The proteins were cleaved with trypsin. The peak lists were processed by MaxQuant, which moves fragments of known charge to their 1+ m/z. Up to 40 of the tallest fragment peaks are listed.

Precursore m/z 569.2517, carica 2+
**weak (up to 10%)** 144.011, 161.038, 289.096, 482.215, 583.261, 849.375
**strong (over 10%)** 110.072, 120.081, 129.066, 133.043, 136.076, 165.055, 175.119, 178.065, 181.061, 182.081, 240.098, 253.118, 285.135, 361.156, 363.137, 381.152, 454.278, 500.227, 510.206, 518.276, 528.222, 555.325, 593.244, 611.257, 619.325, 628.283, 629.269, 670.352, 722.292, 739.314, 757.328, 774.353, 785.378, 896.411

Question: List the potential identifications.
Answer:
1. ENHFTQQAY (prob. 99%)

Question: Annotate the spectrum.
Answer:
- imm H, 110.07
- imm F, 120.08
- imm Y, 136.08
- y1, 182.08
- y2, 253.12
- HF internal, 285.14
- b3-H2O, 363.14
- b3, 381.15
- a4, 500.23
- b4-H2O, 510.21
- b4, 528.22
- b5-H2O, 611.26
- b5, 629.27
- b6-H2O, 739.31
- b6, 757.33

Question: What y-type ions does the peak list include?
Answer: y1 and y2.

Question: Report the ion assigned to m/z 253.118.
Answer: That peak, m/z 253.118, is y2: the last 2 residues (AY), charge 1+.